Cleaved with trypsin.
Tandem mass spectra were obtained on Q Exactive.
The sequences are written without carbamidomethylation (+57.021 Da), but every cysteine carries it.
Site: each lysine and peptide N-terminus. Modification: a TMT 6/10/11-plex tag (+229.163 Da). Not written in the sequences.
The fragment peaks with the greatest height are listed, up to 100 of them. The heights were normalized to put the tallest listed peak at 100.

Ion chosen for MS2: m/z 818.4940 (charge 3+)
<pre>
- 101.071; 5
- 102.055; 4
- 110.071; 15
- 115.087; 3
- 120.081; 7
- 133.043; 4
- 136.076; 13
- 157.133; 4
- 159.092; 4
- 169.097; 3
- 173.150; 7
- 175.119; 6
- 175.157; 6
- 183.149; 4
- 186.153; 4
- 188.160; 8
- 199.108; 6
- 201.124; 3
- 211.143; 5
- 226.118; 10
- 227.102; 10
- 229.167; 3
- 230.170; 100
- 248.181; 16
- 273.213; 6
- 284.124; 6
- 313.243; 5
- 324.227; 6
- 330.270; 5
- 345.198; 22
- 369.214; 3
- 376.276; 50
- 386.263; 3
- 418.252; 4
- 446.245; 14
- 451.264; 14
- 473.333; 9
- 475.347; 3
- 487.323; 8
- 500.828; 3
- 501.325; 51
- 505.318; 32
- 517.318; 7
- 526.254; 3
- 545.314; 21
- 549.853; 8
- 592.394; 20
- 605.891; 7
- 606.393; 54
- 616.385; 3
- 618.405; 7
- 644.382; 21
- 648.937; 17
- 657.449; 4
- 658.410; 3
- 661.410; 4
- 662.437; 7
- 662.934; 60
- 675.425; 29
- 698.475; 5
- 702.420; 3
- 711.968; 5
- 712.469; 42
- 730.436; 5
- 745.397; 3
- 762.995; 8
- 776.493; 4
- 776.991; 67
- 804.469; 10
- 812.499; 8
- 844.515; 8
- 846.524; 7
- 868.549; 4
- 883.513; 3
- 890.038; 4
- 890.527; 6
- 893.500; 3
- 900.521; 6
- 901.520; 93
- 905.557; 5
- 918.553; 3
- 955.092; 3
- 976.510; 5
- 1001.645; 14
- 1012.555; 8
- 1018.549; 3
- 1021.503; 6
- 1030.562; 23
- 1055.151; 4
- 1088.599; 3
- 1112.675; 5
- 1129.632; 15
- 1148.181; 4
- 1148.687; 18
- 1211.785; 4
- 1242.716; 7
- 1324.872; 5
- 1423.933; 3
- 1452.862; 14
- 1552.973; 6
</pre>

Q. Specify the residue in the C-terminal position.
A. The residue is lysine (K).

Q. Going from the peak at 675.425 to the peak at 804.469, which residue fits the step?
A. Delta = 129.044; match: glutamate (E) (residue mass 129.043).

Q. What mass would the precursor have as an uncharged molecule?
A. 2452.460 Da, the result of (m/z minus 1.00728) times 3.

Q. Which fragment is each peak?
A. y1 +K at 376.276; y2 +E at 505.318; y3 +I at 618.405; y4 +G at 675.425; y5 +E at 804.469; y6 +P at 901.520; y6^2+ at 451.264; y7 +E at 1030.562; y8 +V at 1129.632; y9 +L at 1242.716; y11 +PL at 1452.862; y12^2+ +K at 905.557; y13^2+ +V at 955.092; y15^2+ +TV at 1055.151; b1 +D at 345.198; b2 +T at 446.245; b3 +V at 545.314; b4 +V at 644.382; b5 +K at 1001.645; b5^2+ at 501.325; b6^2+ +P at 549.853; b7 +L at 1211.785; b7^2+ at 606.393; b8 +L at 1324.872; b8^2+ at 662.934; b9 +V at 1423.933; b9^2+ at 712.469; b10 +E at 1552.973; b10^2+ at 776.991; b12^2+ +PE at 890.038; b13^2+ +G at 918.553; y6-18 at 883.513; y7-18 at 1012.555; a2 at 418.252; a3 at 517.318; a4 at 616.385; parent-18^3+ at 812.499; internal PL-28 at 183.149; internal EP-28 at 199.108; internal TV at 201.124; internal PL at 211.143; internal EP at 227.102; internal PEG at 284.124; internal PLL at 324.227; internal PEGIE at 526.254; internal TVVK at 657.449; immonium E at 102.055; whole tag at 230.170

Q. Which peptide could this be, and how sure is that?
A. DTVVKPLLVEPEGIEK - 0.90

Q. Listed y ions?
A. y1, y2, y3, y4, y5, y6, y7, y8, y9, y11, y12, y13 and y15.

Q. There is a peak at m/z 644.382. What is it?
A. m/z 644.382 is identified as b4, representing the first 4 residues (DTVV), charge 1+.

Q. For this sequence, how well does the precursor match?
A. The mass error is -6.5 ppm, as the calculated m/z is 818.4993.